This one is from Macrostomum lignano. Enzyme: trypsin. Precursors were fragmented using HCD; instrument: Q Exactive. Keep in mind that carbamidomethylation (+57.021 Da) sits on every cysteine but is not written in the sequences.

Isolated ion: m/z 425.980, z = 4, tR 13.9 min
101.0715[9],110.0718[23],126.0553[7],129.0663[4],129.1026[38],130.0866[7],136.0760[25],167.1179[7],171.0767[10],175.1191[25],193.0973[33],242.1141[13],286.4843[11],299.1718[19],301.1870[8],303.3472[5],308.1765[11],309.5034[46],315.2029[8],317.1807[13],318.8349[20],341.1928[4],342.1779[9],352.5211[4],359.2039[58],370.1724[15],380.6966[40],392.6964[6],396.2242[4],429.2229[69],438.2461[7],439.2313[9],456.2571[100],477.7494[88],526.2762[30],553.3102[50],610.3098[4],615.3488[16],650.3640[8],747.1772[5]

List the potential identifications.
1) TKQHHQPPPPPPPSR - 98%

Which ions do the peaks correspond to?
  175.1191 y1
  359.2039 y3
  456.2571 y4
  553.3102 y5
  650.3640 y6
  380.6966 b6++
  429.2229 b7++
  286.4843 b7+++
  477.7494 b8++
  318.8349 b8+++
  526.2762 b9++
  341.1928 y3-H2O
  342.1779 y3-NH3
  438.2461 y4-H2O
  439.2313 y4-NH3
  101.0715 immonium Q
  110.0718 immonium H

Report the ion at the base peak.
You are looking at y4 at m/z 456.2571, which corresponds to the last 4 residues (PPSR), charge 1+.

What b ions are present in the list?
b6, b7, b8 and b9.

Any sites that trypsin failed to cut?
The sequence shows 1: after K2.